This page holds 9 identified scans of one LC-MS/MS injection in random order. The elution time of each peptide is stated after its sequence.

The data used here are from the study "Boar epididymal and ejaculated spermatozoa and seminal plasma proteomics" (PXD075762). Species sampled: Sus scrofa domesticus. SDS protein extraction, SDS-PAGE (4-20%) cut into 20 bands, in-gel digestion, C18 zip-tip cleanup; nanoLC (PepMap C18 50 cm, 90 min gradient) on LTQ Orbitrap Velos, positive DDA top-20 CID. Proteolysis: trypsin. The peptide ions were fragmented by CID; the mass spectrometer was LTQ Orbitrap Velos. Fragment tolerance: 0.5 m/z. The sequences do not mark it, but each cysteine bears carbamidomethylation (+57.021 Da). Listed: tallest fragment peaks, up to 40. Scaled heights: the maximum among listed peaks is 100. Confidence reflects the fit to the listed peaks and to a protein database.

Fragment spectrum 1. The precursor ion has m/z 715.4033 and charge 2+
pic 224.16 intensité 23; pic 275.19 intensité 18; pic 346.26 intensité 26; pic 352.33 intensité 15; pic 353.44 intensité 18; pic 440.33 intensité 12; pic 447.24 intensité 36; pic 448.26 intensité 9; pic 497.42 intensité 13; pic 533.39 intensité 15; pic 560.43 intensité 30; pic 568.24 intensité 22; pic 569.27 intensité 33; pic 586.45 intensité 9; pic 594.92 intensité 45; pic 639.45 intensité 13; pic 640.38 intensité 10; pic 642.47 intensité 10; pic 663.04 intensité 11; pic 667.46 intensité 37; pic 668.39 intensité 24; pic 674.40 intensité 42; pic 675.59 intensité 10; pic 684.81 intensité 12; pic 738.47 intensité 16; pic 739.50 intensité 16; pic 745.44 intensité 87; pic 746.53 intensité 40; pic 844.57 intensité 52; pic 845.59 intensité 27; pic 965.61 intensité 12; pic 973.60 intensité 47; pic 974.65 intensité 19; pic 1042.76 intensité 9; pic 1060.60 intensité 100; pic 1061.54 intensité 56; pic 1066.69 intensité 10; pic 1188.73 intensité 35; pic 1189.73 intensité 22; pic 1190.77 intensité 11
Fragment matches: 275.19 y3 +AGK, 346.26 y4 +A, 447.24 y5 +T, 560.43 y6 +L, 674.40 y7 +N, 745.44 y8 +A, 844.57 y9 +V, 973.60 y10 +E, 1060.60 y11 +S, 1188.73 y12 +K, 594.92 y12^2, 586.45 b5, 224.16 b2-H2O, 352.33 b3-H2O, 440.33 b4-NH3, 568.24 b5-H2O, 569.27 b5-NH3, 667.46 b6-H2O, 738.47 b7-H2O, 739.50 b7-NH3, 965.61 b9-H2O, 1066.69 b10-H2O, 642.47 b13^2 or y13-H2O^2, 448.26 y5 iso1, 675.59 y7 iso1, 746.53 y8 iso1, 845.59 y9 iso1, 974.65 y10 iso1, 1061.54 y11 iso1, 1189.73 y12 iso1
First choice: QIKSEVANLTAAGK (confident)
Eluted at 29.9 min

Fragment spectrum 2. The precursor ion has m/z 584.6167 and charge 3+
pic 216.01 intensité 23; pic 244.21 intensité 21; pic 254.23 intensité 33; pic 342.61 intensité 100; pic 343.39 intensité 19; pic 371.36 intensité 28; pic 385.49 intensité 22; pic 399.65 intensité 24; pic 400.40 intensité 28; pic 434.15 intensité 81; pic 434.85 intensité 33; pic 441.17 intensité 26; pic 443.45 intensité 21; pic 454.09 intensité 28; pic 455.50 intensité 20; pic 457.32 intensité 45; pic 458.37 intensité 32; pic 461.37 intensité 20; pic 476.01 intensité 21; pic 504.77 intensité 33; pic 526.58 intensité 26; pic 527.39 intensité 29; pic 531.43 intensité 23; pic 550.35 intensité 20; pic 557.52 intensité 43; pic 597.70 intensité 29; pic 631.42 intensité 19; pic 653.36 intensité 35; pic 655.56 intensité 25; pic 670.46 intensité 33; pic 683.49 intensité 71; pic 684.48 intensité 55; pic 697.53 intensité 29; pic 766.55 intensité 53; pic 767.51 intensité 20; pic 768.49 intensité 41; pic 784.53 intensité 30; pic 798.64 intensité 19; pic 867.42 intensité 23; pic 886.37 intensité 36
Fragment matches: 400.40 y4, 457.32 y5 +G, 683.49 y7 +PE, 443.45 y9^2 +SD, 550.35 y11^2 +LT, 653.36 b5, 766.55 b6 +L, 526.58 b9-H2O^2, 867.42 b7 or y9-H2O, 767.51 b6 iso1
First choice: HLCEILTSDPEGGPAR (confident)
Eluted at 39.7 min

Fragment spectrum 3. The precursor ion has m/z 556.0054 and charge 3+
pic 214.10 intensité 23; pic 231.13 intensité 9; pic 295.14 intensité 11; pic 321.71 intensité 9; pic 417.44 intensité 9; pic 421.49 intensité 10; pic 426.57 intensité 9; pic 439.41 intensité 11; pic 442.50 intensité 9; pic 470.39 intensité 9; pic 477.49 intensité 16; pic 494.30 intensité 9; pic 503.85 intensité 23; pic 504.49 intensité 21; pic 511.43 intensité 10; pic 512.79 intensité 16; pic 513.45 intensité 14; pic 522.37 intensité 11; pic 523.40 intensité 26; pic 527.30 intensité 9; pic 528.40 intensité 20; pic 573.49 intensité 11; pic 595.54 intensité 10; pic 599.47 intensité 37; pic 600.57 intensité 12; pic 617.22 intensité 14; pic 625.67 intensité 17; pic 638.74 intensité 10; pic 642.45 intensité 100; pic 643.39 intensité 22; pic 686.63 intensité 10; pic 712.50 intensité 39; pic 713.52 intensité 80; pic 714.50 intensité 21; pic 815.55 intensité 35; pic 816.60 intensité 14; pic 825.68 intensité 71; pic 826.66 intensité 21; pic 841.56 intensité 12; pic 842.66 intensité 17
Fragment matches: 642.45 y6, 713.52 y7 +A, 841.56 y8 +K, 421.49 y8^2, 470.39 b4, 599.47 b5 +E, 712.50 b6 +I, 825.68 b7 +L, 477.49 b8^2 +K, 625.67 b11^2 +APQ, 528.40 y5-NH3, 417.44 y4 or b11^3, 600.57 b5 iso1, 643.39 y6 iso1, 714.50 y7 iso1, 826.66 b7 iso1
First choice: IRVTEILKAPQNVGK (confident)
Eluted at 41.2 min

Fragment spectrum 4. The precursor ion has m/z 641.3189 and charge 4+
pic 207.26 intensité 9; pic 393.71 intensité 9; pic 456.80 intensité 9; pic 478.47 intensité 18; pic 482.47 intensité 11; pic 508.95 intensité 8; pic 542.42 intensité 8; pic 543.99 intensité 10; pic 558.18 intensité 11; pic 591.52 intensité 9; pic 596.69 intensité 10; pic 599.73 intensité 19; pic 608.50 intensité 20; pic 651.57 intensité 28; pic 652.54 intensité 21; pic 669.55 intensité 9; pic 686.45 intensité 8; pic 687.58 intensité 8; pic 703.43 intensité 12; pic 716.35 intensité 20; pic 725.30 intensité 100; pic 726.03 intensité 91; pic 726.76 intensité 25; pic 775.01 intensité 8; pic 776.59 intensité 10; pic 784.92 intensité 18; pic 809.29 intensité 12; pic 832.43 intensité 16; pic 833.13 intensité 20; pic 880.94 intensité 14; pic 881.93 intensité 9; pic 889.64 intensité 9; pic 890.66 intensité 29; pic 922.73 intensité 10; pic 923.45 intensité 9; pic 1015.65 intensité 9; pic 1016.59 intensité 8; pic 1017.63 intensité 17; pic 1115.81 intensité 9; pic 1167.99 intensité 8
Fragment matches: 726.03 y6, 543.99 y9^2 +VCT, 651.57 y11^2 +SQ, 725.30 y12^2 +F, 889.64 y15^2 +DDV, 1167.99 y21^2, 207.26 b4^2, 542.42 b5 +E, 686.45 b7 +GS, 1015.65 b10 +VDD, 558.18 b11^2 +V
First choice: KVNAEGSVDDVFSQVCTHLDTLK (confident)
Eluted at 65.5 min

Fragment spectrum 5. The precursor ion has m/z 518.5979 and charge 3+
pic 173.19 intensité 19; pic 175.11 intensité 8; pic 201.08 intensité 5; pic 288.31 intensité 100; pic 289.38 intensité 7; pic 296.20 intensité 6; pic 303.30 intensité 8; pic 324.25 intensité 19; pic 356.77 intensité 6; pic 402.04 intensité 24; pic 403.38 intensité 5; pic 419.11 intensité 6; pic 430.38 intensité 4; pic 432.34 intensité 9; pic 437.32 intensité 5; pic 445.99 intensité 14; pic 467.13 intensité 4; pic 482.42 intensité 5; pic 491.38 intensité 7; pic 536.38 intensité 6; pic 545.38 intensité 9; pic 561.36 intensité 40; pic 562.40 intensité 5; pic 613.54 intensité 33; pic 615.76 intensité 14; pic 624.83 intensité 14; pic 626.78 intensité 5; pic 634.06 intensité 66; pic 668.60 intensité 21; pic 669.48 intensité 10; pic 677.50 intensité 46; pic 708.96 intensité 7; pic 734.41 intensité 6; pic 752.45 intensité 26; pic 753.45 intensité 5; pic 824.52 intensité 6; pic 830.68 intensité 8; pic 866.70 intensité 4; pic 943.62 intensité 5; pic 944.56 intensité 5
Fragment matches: 175.11 y1 +R, 303.30 y2 +Q, 432.34 y3 +E, 545.38 y4 +L, 613.54 y9^2, 677.50 y10^2 +Q, 201.08 b2 +SL, 668.60 y10-H2O^2, 173.19 a2
First choice: SLQWEHEVLEQR (fairly confident)
Eluted at 45.9 min

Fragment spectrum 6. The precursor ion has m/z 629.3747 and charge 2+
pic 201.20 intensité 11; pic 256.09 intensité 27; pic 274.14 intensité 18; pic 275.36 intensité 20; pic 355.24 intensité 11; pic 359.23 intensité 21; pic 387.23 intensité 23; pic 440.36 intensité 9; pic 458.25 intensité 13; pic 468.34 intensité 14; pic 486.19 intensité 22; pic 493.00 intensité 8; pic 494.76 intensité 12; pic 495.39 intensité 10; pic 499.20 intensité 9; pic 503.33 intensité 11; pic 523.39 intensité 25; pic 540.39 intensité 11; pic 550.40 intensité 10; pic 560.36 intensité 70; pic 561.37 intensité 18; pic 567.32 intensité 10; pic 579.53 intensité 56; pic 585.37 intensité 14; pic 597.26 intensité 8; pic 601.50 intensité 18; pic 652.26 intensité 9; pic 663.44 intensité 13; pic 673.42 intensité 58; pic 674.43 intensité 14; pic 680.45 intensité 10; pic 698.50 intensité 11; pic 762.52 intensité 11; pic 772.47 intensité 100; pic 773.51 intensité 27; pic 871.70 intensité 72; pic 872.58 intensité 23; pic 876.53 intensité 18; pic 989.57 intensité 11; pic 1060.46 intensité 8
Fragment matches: 275.36 y2 +KK, 503.33 y4 +VE, 560.36 y5 +G, 673.42 y6 +L, 772.47 y7 +V, 871.70 y8 +V, 493.00 y9^2 +I, 550.40 y10^2 +D, 274.14 b3 +GTD, 387.23 b4 +I, 486.19 b5 +V, 585.37 b6 +V, 698.50 b7 +L, 256.09 b3-H2O, 468.34 b5-H2O, 567.32 b6-H2O, 680.45 b7-H2O, 359.23 a4, 458.25 a5, 561.37 y5 iso1, 674.43 y6 iso1, 773.51 y7 iso1, 872.58 y8 iso1
First choice: GTDIVVLGVEKK (confident)
Eluted at 37.8 min

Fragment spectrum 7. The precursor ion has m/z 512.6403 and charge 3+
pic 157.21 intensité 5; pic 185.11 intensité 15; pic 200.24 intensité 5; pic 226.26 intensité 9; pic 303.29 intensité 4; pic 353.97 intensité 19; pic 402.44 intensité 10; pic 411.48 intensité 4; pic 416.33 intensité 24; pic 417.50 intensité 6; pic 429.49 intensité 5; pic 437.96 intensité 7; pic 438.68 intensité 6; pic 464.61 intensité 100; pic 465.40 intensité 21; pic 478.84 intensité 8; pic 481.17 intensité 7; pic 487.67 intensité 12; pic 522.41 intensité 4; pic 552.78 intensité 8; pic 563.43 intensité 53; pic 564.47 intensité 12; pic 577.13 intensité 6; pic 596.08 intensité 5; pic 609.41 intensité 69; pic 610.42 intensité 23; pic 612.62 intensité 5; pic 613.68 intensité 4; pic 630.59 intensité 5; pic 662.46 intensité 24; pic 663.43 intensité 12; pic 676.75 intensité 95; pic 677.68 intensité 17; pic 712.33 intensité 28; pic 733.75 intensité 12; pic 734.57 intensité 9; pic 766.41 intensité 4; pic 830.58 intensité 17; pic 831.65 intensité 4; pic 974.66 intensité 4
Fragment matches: 303.29 y2 +QR, 416.33 y3 +L, 563.43 y4 +F, 662.46 y5 +V, 830.58 y7 +PA, 464.61 y8^2 +P, 577.13 y10^2 +PQ, 676.75 y12^2 +AK, 712.33 y13^2 +A, 185.11 b2 +LA, 609.41 b6, 353.97 b7^2 +P, 402.44 b8^2 +P, 437.96 b9^2 +A, 487.67 b10^2 +V, 417.50 y3 iso1, 564.47 y4 iso1, 610.42 b6 iso1, 663.43 y5 iso1, 831.65 y7 iso1
First choice: LAAKPQPPAVFLQR (confident)
Eluted at 42.6 min

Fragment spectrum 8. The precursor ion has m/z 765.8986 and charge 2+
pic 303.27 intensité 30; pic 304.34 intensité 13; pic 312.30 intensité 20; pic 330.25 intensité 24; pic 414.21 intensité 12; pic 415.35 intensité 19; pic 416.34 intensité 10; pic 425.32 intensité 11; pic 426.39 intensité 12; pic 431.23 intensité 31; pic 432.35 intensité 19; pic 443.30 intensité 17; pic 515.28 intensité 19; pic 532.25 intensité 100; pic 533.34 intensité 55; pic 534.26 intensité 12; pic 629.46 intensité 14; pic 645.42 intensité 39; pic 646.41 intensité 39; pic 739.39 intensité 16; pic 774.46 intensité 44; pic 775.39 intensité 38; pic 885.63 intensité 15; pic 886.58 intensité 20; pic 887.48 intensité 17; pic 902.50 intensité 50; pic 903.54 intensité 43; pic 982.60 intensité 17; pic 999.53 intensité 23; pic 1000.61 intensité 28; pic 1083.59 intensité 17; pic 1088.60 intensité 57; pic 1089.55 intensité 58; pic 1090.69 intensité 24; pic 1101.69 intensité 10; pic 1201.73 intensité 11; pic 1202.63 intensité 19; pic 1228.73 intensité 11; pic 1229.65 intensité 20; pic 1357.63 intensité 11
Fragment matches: 303.27 y2 +QR, 431.23 y3 +Q, 532.25 y4 +T, 645.42 y5 +L, 774.46 y6 +E, 902.50 y7 +Q, 1088.60 y8 +W, 1201.73 y9 +I, 330.25 b3 +VTE, 443.30 b4 +I, 629.46 b5 +W, 886.58 b7 +QE, 999.53 b8 +L, 1228.73 b10 +TQ, 414.21 y3-NH3, 515.28 y4-NH3, 312.30 b3-H2O, 425.32 b4-H2O, 739.39 b6-H2O, 982.60 b8-NH3, 1083.59 b9-NH3, 415.35 a4
First choice: VTEIWQELTQQR (confident)
Eluted at 66.8 min

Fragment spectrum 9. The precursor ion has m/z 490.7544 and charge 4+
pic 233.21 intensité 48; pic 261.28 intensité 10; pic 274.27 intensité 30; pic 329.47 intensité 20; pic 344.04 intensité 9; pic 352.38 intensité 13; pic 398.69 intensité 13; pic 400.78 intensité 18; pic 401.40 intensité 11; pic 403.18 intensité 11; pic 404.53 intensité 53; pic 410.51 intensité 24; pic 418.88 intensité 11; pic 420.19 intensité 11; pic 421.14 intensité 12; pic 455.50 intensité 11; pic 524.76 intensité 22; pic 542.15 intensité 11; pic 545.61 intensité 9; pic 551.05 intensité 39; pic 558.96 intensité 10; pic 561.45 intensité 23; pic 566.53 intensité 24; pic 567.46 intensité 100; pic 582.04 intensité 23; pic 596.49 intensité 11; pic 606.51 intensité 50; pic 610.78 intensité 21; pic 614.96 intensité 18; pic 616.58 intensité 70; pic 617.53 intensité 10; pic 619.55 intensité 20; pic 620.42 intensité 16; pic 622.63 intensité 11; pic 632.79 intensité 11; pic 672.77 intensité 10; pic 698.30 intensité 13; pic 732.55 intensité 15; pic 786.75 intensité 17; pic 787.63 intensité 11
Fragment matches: 274.27 y2 +VR, 403.18 y3 +E, 566.53 y4 +Y, 352.38 y5^2 +H, 551.05 y9^2, 614.96 y10^2 +Q, 672.77 y11^2 +D, 786.75 y13^2 +EV, 567.46 y14^3 +K, 616.58 y15^3 +F, 261.28 b2 +LF, 732.55 b6, 698.30 b12^2, 233.21 a2
First choice: LFKEVDQDGKPHYEVR (confident)
Eluted at 28.3 min